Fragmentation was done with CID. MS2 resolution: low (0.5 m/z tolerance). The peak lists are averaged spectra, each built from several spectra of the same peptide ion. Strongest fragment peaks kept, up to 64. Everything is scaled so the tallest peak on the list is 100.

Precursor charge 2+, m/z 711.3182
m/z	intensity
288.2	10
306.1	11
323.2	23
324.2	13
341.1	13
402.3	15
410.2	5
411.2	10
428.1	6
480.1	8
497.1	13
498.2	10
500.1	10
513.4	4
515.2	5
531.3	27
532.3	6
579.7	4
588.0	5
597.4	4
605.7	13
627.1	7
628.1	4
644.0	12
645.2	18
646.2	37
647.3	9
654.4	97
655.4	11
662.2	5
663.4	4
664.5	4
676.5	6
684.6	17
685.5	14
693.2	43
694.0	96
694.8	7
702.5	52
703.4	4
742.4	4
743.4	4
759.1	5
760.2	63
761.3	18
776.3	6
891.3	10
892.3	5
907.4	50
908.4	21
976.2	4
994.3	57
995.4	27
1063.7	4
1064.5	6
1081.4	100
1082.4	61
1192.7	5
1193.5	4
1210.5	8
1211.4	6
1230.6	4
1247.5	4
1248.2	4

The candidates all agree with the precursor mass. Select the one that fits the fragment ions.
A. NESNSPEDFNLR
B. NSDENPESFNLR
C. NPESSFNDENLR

The answer is C. Series b and y, matched ions: 6 for A, 5 for B and 19 for C.

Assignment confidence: almost certain
Explained peaks: 288.2 (y2), 402.3 (y3), 531.3 (y4), 646.2 (y5), 760.2 (y6), 907.4 (y7), 994.3 (y8), 1081.4 (y9), 1210.5 (y10), 605.7 (y10^2), 654.4 (y11^2), 341.1 (b3), 428.1 (b4), 515.2 (b5), 662.2 (b6), 776.3 (b7), 891.3 (b8), 1247.5 (b11), 742.4 (y6-H2O), 743.4 (y6-NH3), 1064.5 (y9-NH3), 323.2 (b3-H2O), 410.2 (b4-H2O), 411.2 (b4-NH3), 497.1 (b5-H2O), 759.1 (b7-NH3), 1230.6 (b11-NH3), 645.2 (b6-NH3 or y11-H2O^2), 702.5 (parent-H2O^2), 532.3 (y4 iso1), 647.3 (y5 iso1), 761.3 (y6 iso1), 892.3 (b8 iso1), 908.4 (y7 iso1), 995.4 (y8 iso1), 1082.4 (y9 iso1), 1211.4 (y10 iso1)